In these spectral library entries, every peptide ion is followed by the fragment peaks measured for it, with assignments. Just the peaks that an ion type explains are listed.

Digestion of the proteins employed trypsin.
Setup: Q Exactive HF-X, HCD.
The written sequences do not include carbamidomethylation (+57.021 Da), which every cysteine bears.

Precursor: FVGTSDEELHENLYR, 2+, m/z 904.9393
120.083 | 37% Imm-F; 175.121 | 21% y1; 219.152 | 86% a2; 247.147 | 34% b2; 304.170 | 12% b3; 338.187 | 16% y2;
565.316 | 24% y4; 694.361 | 32% y5; 702.833 | 15% y11++; 753.357 | 18% y12++; 772.861 | 19% y13-H2O++; 781.868 | 100% y13++;
831.417 | 78% y6; 895.933 | 28% precursor-H2O++; 944.506 | 29% y7; 1073.553 | 18% y8; 1202.596 | 16% y9; 1317.624 | 17% y10;
1404.658 | 27% y11; 1562.730 | 34% y13
Confidence in the match: 0.99

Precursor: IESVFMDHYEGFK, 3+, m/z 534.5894
102.057 | 14% Imm-E; 104.055 | 21% Imm-M; 110.073 | 17% Imm-H; 120.083 | 100% Imm-F; 129.104 | 64% y1-H2O; 130.088 | 23% y1-NH3;
147.115 | 37% y1; 159.115 | 64% internal-SV-CO; 187.110 | 27% internal-SV; 215.142 | 88% a2; 243.137 | 48% b2; 334.181 | 14% y3-NH3;
351.208 | 18% y3; 513.729 | 15% y8++; 587.262 | 64% y9++; 643.318 | 22% y5; 680.313 | 31% y11++; 744.837 | 15% y12++;
780.376 | 28% y6; 895.405 | 34% y7; 1026.451 | 32% y8; 1173.519 | 44% y9
Confidence in the match: 0.99

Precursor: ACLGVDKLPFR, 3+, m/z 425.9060
120.083 | 13% Imm-F; 143.120 | 100% internal-LG-CO; 171.115 | 23% internal-LG; 175.122 | 30% y1; 204.083 | 16% a2; 210.126 | 7% y3++;
232.078 | 34% b2; 244.132 | 12% internal-DK; 322.192 | 6% y2; 331.147 | 7% internal-CLG; 385.213 | 8% internal-LGVD; 388.231 | 8% y6++;
402.226 | 7% y10+++; 419.246 | 82% y3; 466.278 | 37% y8++; 522.820 | 37% y9++; 532.331 | 29% y4; 602.837 | 13% y10++;
660.429 | 16% y5; 775.456 | 25% y6; 931.547 | 13% y8
Confidence in the match: 0.99

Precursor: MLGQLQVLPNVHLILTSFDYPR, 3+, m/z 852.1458
186.090 | 39% internal-GQ; 217.140 | 100% a2; 228.138 | 23% internal-QV; 242.153 | 28% internal-QL; 245.135 | 59% b2; 299.175 | 67% internal-LGQ;
341.223 | 29% internal-LQV; 430.217 | 35% b4; 435.242 | 48% y3; 543.304 | 20% b5; 561.321 | 22% internal-PNVHL; 784.369 | 16% y6;
836.457 | 98% y14++; 885.413 | 33% y7; 892.996 | 57% y15++; 942.542 | 31% y16++; 997.567 | 19% y17-H2O++; 998.053 | 56% y17-NH3++;
1006.570 | 25% y17++; 1063.105 | 31% y18++; 1111.590 | 44% y9; 1155.655 | 25% y20++; 1224.675 | 27% y10; 1361.743 | 33% y11;
1671.919 | 23% y14
Confidence in the match: 0.99